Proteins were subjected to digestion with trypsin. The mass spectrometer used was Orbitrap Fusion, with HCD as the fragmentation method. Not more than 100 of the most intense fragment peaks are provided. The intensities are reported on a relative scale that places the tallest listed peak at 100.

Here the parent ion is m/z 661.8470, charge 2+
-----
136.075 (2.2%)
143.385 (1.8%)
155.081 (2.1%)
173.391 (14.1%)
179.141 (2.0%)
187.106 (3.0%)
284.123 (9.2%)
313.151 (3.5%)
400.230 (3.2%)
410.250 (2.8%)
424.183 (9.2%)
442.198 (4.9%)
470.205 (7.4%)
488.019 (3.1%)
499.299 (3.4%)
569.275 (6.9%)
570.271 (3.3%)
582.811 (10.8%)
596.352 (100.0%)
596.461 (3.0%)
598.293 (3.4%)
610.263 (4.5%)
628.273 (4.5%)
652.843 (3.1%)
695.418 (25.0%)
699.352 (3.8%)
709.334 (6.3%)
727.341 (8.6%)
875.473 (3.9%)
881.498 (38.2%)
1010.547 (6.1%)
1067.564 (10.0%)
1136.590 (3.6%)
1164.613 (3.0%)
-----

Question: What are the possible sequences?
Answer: TGPGEWVPVGRPA (firm)

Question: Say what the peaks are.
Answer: 187.106 y2 +PA | 400.230 y4 +GR | 499.299 y5 +V | 596.352 y6 +P | 695.418 y7 +V | 881.498 y8 +W | 1010.547 y9 +E | 1067.564 y10 +G | 1164.613 y11 +P | 582.811 y11++ | 313.151 b4 | 442.198 b5 +E | 628.273 b6 +W | 727.341 b7 +V | 1136.590 b11 | 424.183 b5-H2O | 610.263 b6-H2O | 709.334 b7-H2O | 652.843 precursor-H2O++ | 155.081 internal GP | 284.123 internal PGE | 410.250 internal PVGR | 470.205 internal PGEW | 569.275 internal PGEWV